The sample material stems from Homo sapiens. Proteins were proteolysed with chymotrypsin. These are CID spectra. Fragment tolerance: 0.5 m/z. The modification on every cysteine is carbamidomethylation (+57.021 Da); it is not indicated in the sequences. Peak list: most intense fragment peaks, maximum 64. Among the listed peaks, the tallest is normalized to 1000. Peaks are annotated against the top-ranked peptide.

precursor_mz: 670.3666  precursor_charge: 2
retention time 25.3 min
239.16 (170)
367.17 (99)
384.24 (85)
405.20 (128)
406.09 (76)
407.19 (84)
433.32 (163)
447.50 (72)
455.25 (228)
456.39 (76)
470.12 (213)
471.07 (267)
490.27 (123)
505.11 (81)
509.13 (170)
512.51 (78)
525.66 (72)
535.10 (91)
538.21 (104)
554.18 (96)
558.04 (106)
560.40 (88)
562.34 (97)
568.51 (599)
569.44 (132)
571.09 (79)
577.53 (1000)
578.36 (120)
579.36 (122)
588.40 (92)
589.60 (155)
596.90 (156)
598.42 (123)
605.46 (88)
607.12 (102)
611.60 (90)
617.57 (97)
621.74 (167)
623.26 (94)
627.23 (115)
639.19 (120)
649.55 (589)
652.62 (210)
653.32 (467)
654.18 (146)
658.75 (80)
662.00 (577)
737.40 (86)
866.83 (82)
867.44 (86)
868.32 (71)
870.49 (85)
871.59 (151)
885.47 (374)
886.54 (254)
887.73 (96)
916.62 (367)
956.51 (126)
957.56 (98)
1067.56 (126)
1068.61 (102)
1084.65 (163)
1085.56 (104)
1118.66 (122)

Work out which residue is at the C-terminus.
W, that is, tryptophan.

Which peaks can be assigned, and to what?
b2-NH3 239.16 | b3-NH3 367.17 | b3 384.24 | b4 455.25 | b4 isotope 456.39 | b10^2 568.51 | b7 737.40 | y7-H2O 867.44 | y7 885.47 | y7 isotope 886.54 | y8 956.51 | y8 isotope 957.56 | y9-NH3 1067.56 | y9-NH3 isotope 1068.61 | y9 1084.65 | y9 isotope 1085.56 | b10-NH3 1118.66

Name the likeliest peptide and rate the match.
{"VRQAPGQRLEW": 0.99}

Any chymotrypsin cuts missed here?
1 altogether: after L9.